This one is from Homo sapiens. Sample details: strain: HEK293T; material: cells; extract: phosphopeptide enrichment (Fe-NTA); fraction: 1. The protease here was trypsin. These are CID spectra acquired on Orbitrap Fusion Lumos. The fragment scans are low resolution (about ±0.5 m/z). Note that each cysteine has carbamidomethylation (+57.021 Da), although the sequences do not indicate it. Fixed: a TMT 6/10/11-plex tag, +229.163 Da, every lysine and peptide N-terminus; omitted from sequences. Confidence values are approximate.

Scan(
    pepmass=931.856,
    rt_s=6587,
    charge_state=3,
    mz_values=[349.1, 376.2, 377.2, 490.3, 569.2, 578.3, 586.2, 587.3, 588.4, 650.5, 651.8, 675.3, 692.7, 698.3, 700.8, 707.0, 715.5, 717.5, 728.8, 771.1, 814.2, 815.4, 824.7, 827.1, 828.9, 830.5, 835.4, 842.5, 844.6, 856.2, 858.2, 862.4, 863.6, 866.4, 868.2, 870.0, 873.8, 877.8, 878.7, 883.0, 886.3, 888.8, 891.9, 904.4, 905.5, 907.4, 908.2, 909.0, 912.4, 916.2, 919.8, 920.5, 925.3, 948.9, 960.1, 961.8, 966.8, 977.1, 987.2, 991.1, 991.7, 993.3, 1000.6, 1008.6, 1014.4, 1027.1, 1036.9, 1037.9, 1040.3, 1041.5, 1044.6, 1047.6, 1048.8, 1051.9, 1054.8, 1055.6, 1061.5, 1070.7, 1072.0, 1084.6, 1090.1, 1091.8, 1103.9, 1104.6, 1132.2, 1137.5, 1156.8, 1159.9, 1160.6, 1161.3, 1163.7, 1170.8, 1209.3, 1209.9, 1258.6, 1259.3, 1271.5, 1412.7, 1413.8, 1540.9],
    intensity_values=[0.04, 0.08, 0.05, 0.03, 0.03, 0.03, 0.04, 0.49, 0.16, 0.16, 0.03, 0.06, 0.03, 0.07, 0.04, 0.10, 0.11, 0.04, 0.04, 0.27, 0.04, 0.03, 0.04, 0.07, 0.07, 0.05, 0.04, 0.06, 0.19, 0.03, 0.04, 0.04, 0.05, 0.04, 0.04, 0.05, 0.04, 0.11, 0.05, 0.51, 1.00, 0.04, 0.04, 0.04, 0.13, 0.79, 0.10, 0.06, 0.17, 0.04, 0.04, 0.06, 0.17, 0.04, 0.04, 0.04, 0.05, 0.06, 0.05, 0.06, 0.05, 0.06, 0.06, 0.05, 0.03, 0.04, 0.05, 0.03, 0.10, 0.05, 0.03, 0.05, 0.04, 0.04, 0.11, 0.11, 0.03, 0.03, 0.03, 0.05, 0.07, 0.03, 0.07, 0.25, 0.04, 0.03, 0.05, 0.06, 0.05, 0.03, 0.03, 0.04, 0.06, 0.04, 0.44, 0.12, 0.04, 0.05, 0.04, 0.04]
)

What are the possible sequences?
FPKPELEIQFT(ph)PLQPNK
Confidence: 99%
Other candidates: none found

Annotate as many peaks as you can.
376.2 -> y1; 490.3 -> y2; 587.3 -> y3; 588.4 -> y3 13C; 650.5 -> b7^2+; 707.0 -> b8^2+; 715.5 -> y4; 771.1 -> b9^2+; 844.6 -> b10^2+; 886.3 -> b11-H3PO4^2+; 907.4 -> y6-H2O; 908.2 -> y6-H2O 13C; 925.3 -> y6; 991.1 -> b13-H3PO4^2+; 1008.6 -> y7-H3PO4; 1040.3 -> b13^2+; 1055.6 -> b14-H3PO4^2+; 1412.7 -> b8; 1413.8 -> b8 13C; 1540.9 -> b9

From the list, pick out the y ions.
y1, y2, y3, y4 and y6.

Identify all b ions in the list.
b7, b8, b9, b10 and b13.

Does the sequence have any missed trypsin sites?
Zero missed sites.